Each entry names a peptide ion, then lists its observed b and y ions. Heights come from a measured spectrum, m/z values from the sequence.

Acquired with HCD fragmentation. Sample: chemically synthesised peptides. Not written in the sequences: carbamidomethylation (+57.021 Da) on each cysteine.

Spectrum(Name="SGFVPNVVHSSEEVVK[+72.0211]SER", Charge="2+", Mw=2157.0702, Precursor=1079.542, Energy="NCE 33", peaks={175.119: (46, "y1"), 292.129: (90, "b3"), 391.194: (13, "y3"), 391.198: (13, "b4"), 602.293: (21, "b6"), 884.447: (88, "y15^2"), 884.449: (88, "b16^2"), 1134.564: (23, "y9"), 1221.596: (55, "y10"), 1358.655: (100, "y11"), 1457.723: (45, "y12"), 1767.887: (60, "y15"), 1767.891: (60, "b16")})

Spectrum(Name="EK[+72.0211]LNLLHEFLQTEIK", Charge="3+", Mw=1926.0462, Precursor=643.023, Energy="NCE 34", peaks={147.113: (75, "y1"), 260.197: (95, "y2"), 330.166: (42, "b2"), 389.239: (13, "y3"), 443.250: (14, "b3"), 490.287: (43, "y4"), 504.274: (10, "y8^2"), 525.285: (7, "b8^2"), 572.803: (76, "y9^2"), 618.346: (27, "y5"), 629.346: (27, "y10^2"), 670.377: (7, "b5"), 685.888: (12, "y11^2"), 731.430: (35, "y6"), 742.909: (46, "y12^2"), 799.451: (100, "y13^2"), 878.498: (60, "y7"), 1007.541: (98, "y8"), 1144.600: (87, "y9"), 1196.631: (10, "b9"), 1257.684: (22, "y10")})

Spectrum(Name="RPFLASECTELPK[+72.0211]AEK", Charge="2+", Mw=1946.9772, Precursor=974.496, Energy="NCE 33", peaks={147.113: (45, "y1"), 276.155: (16, "y2"), 347.193: (32, "y3"), 585.351: (7, "b5"), 644.361: (100, "y5"), 757.445: (13, "y6"), 801.425: (9, "b7"), 836.922: (12, "b14^2"), 961.456: (32, "b8"), 1672.836: (12, "b14")})

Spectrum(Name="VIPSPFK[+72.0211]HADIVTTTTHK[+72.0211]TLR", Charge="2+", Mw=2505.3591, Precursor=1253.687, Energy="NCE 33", peaks={175.119: (18, "y1"), 213.160: (9, "b2"), 389.251: (8, "y3"), 589.367: (5, "y4"), 726.426: (10, "y5"), 827.473: (12, "y6"), 833.450: (21, "y14^2"), 928.521: (15, "y7"), 933.508: (10, "y15^2"), 978.541: (9, "b8"), 1007.042: (5, "y16^2"), 1029.569: (12, "y8"), 1055.568: (52, "y17^2"), 1099.084: (6, "y18^2"), 1130.616: (54, "y9"), 1147.611: (100, "y19^2"), 1164.605: (12, "b10"), 1204.153: (6, "y20^2"), 1229.685: (54, "y10"), 1342.769: (39, "y11"), 1457.796: (47, "y12"), 1528.833: (66, "y13"), 1665.892: (63, "y14"), 1866.008: (7, "y15")})

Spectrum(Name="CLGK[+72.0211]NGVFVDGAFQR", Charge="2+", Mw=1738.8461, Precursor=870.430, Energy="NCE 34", peaks={175.119: (61, "y1"), 303.178: (12, "y2"), 331.143: (31, "b3"), 578.305: (100, "y5"), 693.331: (32, "y6"), 790.415: (16, "y14^2"), 792.400: (27, "y7"), 939.468: (89, "y8"), 1038.537: (11, "y9"), 1095.558: (48, "y10"), 1209.601: (59, "y11"), 1466.739: (39, "y13")})

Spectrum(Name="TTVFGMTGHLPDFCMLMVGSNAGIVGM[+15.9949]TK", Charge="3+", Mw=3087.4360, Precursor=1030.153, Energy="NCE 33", peaks={147.113: (100, "y1"), 452.217: (55, "y4"), 551.286: (55, "y5"), 932.429: (33, "b9"), 1045.514: (44, "b10"), 1050.525: (84, "y11"), 1079.014: (84, "y20^2"), 1149.593: (46, "y12"), 1404.662: (44, "b13")})

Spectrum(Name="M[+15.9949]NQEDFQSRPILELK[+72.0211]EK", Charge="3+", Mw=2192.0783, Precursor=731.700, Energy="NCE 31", peaks={147.113: (45, "y1"), 262.086: (40, "b2"), 276.155: (40, "y2"), 295.181: (1, "y4^2"), 390.144: (25, "b3"), 416.245: (2, "y6^2"), 519.187: (3, "b4"), 521.313: (2, "y8^2"), 589.356: (19, "y4"), 599.364: (2, "y9^2"), 625.267: (4, "b10^2"), 634.214: (5, "b5"), 642.880: (34, "y10^2"), 706.909: (26, "y11^2"), 718.398: (21, "y5"), 738.351: (3, "b12^2"), 780.443: (69, "y12^2"), 831.482: (28, "y6"), 837.957: (76, "y13^2"), 859.414: (11, "b14^2"), 902.478: (100, "y14^2"), 944.566: (1, "y7"), 966.507: (42, "y15^2"), 1023.529: (21, "y16^2"), 1041.619: (14, "y8"), 1284.752: (3, "y10")})

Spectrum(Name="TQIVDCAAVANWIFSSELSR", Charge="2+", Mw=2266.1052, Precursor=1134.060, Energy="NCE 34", peaks={175.119: (15, "y1"), 230.114: (100, "b2"), 262.151: (7, "y2"), 343.198: (37, "b3"), 375.235: (10, "y3"), 442.266: (6, "b4"), 504.278: (3, "y4"), 557.293: (3, "b5"), 591.310: (6, "y5"), 678.342: (16, "y6"), 717.324: (2, "b6"), 788.361: (4, "b7"), 825.410: (29, "y7"), 859.398: (7, "b8"), 938.494: (17, "y8"), 958.466: (3, "b9"), 1124.573: (15, "y9"), 1238.616: (30, "y10"), 1309.654: (63, "y11"), 1408.722: (32, "y12"), 1479.759: (30, "y13"), 1550.796: (16, "y14"), 1710.827: (13, "y15"), 1825.854: (14, "y16"), 1924.922: (7, "y17")})

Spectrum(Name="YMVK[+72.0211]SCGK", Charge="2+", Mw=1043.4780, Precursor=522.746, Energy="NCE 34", peaks={147.113: (15, "y1"), 204.134: (33, "y2"), 295.111: (100, "b2"), 394.180: (6, "b3"), 451.197: (6, "y4")})

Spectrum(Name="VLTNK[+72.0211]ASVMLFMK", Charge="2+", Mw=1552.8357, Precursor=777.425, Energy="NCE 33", peaks={147.113: (43, "y1"), 213.160: (59, "b2"), 278.153: (41, "y2"), 314.207: (23, "b3"), 425.222: (45, "y3"), 428.250: (11, "b4"), 538.306: (29, "y4"), 563.804: (9, "y9^2"), 628.366: (11, "b5"), 669.346: (27, "y5"), 768.415: (21, "y6"), 855.447: (57, "y7"), 926.484: (100, "y8"), 1016.544: (10, "b9"), 1126.600: (38, "y9"), 1240.643: (36, "y10"), 1341.691: (23, "y11")})

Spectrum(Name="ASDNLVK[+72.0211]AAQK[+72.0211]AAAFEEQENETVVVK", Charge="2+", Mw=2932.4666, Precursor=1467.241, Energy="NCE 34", peaks={147.113: (50, "y1"), 246.181: (34, "y2"), 345.250: (61, "y3"), 388.146: (28, "b4"), 501.230: (98, "b5"), 600.299: (55, "b6"), 788.451: (46, "y7"), 871.452: (42, "b8"), 942.489: (55, "b9"), 1174.595: (45, "y10"), 1450.706: (100, "y12")})

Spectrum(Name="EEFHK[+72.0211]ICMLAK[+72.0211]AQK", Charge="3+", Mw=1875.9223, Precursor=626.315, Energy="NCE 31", peaks={138.089: (2, "y2^2"), 147.113: (41, "y1"), 259.092: (12, "b2"), 273.666: (4, "y4^2"), 275.171: (17, "y2"), 309.184: (4, "y5^2"), 346.208: (32, "y3"), 365.727: (2, "y6^2"), 428.714: (4, "b6^2"), 546.325: (31, "y4"), 617.362: (100, "y5"), 730.446: (32, "y6"), 743.336: (27, "b5"), 801.886: (2, "b12^2"), 809.926: (8, "y12^2"), 856.420: (14, "b6"), 861.486: (10, "y7"), 865.916: (1, "b13^2"), 1147.491: (1, "b8"), 1331.612: (3, "b10")})

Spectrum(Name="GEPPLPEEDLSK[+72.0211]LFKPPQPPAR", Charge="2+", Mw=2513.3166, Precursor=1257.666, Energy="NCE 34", peaks={175.119: (23, "y1"), 284.124: (7, "b3"), 440.262: (24, "y4"), 494.261: (10, "b5"), 665.373: (7, "y6"), 762.426: (100, "y7"), 890.521: (14, "y8"), 1037.589: (18, "y9"), 1550.905: (8, "y13")})